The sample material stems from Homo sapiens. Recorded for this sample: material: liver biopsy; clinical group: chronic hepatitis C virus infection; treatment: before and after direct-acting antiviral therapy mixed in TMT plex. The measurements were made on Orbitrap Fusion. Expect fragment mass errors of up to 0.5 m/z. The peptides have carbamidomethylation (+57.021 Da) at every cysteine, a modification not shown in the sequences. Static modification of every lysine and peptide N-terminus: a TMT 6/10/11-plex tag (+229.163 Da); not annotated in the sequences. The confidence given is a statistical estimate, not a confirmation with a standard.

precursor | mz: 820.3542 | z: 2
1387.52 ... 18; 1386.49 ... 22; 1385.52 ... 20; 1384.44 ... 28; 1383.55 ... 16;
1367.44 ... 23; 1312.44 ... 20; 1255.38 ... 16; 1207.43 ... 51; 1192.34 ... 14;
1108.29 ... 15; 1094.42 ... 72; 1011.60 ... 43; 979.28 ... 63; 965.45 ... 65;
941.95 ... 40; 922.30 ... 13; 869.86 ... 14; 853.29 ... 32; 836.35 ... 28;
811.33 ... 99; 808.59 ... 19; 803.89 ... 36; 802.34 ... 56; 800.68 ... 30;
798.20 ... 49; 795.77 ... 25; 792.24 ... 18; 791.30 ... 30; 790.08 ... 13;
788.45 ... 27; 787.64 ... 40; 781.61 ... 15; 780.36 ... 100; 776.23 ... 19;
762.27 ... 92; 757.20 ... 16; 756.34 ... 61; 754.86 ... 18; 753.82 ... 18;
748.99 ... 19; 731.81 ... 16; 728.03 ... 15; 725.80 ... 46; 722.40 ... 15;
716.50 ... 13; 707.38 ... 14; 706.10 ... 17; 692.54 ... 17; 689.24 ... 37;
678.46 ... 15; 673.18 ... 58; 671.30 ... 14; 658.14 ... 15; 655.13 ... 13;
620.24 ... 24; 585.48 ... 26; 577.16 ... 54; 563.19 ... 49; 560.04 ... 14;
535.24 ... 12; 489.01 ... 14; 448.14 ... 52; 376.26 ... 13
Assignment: GFEGS(ph)FEELCR, 99%
Modifications: phosphorylation on S5; Calculated monoisotopic mass: 1638.6952 Da; Error: -0.8 ppm; Explained intensity: 36%; Backbone bonds with an ion: 6 of 10; Protein match: Long-chain-fatty-acid--CoA ligase 1 (ACSL1, P33121); Organism: Homo sapiens; Observed mass: 1638.694 Da; Residues whose order the peaks leave open: G1-E3, L9-R11
Labelled peaks: 448.14 = y3; 577.16 = y4; 706.10 = y5; 853.29 = y6; 563.19 = b3; 620.24 = b4; 1192.34 = b8; 922.30 = y7-H3PO4; 979.28 = y8-H3PO4; 1255.38 = y10-H3PO4; 689.24 = b5-H3PO4; 836.35 = b6-H3PO4; 965.45 = b7-H3PO4; 1094.42 = b8-H3PO4; 1207.43 = b9-H3PO4; 1367.44 = b10-H3PO4; 535.24 = a3; 811.33 = precursor-H2O^2